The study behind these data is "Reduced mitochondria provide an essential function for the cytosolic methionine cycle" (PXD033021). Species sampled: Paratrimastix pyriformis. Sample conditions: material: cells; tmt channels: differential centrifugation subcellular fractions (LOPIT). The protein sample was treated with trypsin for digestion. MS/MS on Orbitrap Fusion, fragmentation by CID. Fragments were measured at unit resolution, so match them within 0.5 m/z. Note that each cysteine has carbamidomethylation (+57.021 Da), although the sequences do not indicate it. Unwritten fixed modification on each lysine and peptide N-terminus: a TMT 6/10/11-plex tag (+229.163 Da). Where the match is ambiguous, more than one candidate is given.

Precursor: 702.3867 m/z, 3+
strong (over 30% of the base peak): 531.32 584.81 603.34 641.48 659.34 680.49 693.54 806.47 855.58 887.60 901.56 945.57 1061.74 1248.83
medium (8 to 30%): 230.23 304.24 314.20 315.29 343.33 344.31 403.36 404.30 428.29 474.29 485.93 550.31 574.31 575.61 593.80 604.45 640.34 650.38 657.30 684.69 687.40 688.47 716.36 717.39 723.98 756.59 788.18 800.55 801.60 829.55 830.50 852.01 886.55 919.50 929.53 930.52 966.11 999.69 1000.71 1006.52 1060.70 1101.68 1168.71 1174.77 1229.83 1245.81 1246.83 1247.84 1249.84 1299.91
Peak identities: y(2) = 304.24, y(3) = 403.36, y(4) = 531.32, b(8)++ = 550.31, b(9)-H2O++ = 584.81, b(9)++ = 593.80, b(10)-H2O++ = 641.48, b(10)++ = 650.38, b(4) = 657.30, y(5) = 659.34, b(11)++ = 723.98, b(5) = 756.59, b(12)++ = 788.18, y(6) = 806.47, b(13)++ = 852.01, b(6) = 855.58, b(14)++ = 901.56, y(7) = 919.50, b(15)++ = 966.11, y(8) = 1006.52, b(9)-H2O = 1168.71, b(10) = 1299.91
Top candidate: VLSQVVDESLFQQVER
Match confidence: 99%
Also possible: none found
Theoretical neutral mass: 2104.1367 Da | Protein: Coatomer subunit gamma (PAPYR_2264, A0ABQ8UPY7) | Taxon: Paratrimastix pyriformis | Measured neutral mass: 2104.138 Da